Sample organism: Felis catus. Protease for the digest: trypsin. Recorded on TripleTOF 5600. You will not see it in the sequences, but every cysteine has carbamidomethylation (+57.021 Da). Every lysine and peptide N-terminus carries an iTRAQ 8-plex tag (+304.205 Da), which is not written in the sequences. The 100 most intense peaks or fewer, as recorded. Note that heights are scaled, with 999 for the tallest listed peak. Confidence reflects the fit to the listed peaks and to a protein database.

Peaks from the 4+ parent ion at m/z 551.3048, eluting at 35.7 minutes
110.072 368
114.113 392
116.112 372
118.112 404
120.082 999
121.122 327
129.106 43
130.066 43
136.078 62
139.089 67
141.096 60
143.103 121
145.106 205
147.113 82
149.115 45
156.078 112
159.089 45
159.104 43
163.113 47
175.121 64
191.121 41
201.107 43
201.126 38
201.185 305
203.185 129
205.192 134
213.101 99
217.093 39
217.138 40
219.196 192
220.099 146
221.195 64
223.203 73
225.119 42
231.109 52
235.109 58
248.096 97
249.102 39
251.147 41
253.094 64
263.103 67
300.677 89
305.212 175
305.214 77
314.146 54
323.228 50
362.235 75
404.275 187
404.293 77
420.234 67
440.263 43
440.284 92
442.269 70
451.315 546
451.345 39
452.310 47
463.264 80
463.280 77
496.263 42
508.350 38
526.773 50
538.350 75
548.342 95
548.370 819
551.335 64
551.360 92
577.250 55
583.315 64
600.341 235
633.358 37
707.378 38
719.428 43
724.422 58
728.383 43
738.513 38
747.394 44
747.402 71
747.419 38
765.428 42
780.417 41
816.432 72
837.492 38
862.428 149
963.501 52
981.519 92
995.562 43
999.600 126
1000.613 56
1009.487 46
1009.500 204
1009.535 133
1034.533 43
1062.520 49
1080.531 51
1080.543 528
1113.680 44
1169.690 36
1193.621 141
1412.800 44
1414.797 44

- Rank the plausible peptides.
  GTHFNFAIVFTDPK
Probability correct: 98%
Other possibilities: none

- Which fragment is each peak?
  548.370 -> y2, 451.315 -> y1, 118.112 -> reporter ion, 114.113 -> reporter ion, 116.112 -> reporter ion, 110.072 -> imm H, 121.122 -> reporter ion, 600.341 -> b3, 305.212 -> whole tag, 300.677 -> b3^2, 463.280 -> b2, 362.235 -> b1, 747.402 -> b4, 1062.520 -> b7-17, 747.419 -> y4-17

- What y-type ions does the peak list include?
  y1 and y2.

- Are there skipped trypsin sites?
  Count: 0.